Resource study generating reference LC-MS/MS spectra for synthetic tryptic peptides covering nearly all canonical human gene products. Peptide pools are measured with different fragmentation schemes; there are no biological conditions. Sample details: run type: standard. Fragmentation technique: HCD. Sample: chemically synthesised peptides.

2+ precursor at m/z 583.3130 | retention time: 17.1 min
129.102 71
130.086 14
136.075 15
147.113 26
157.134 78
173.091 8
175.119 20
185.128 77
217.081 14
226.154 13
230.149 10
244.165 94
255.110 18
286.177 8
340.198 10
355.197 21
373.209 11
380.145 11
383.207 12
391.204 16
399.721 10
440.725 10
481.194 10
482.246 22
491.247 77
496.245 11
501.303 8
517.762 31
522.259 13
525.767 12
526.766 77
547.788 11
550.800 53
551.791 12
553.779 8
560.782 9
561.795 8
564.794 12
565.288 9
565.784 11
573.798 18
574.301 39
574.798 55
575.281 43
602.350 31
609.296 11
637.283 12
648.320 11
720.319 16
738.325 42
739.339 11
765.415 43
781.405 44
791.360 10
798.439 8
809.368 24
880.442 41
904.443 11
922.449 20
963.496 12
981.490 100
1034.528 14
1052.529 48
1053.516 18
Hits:
1) IATDYTKEPK	fairly high
Mods: none | Chemical formula: C52H84N12O18 | Monoisotopic mass: 1164.6027 Da | Mass error: +7.5 ppm | Share of listed intensity explained: 68% | Backbone bonds with an ion: 9 of 9
Peak labels: 981.490 is y8, 244.165 is y2, 157.134 is a2, 491.247 is y8(2+), 185.128 is b2, 526.766 is y9(2+), 129.102 is y1-18, 574.798 is precursor-17(2+), 1052.529 is y9, 765.415 is y6, 880.442 is y7, 574.301 is precursor-18(2+), 602.350 is y5, 517.762 is y9-18(2+), 147.113 is y1, 482.246 is y8-18(2+), 355.197 is y3-18, 922.449 is b8, 136.075 is immonium Y, 130.086 is y1-17, 217.081 is internal-TD, 522.259 is internal-YTKE, 226.154 is y2-18, 383.207 is y6(2+), 380.145 is internal-TDY, 904.443 is b8-18, 373.209 is y3, 481.194 is internal-TDYT, 440.725 is y7(2+), 230.149 is internal-TK, 286.177 is b3, 173.091 is internal-AT, 501.303 is y4